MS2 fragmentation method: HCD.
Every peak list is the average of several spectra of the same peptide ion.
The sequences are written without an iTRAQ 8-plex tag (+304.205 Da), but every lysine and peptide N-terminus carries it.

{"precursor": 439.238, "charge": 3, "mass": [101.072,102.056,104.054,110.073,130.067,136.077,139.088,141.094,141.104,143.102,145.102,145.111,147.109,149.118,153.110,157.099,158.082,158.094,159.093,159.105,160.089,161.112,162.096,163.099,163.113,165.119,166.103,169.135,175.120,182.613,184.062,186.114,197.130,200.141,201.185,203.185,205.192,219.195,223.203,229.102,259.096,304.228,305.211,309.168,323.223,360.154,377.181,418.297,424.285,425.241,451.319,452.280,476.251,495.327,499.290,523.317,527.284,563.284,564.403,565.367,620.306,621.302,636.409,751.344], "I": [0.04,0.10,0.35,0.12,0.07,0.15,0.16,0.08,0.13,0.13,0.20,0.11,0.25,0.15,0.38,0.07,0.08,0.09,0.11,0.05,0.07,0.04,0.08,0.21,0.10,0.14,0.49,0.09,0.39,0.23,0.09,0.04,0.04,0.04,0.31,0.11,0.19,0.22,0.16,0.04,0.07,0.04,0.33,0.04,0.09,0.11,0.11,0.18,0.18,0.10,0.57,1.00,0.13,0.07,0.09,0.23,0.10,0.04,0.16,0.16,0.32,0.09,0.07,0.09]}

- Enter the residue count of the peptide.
  9 amino acid residues.

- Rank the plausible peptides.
  1. FIMGSVSDR 0.99

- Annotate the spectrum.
  104.054,immonium M
158.094,y1-NH3
175.120,y1
305.211,cleaved tag
360.154,y3-NH3
377.181,y3
424.285,a1
452.280,b1
476.251,y4
563.284,y5
565.367,b2
620.306,y6
621.302,y6 iso1
751.344,y7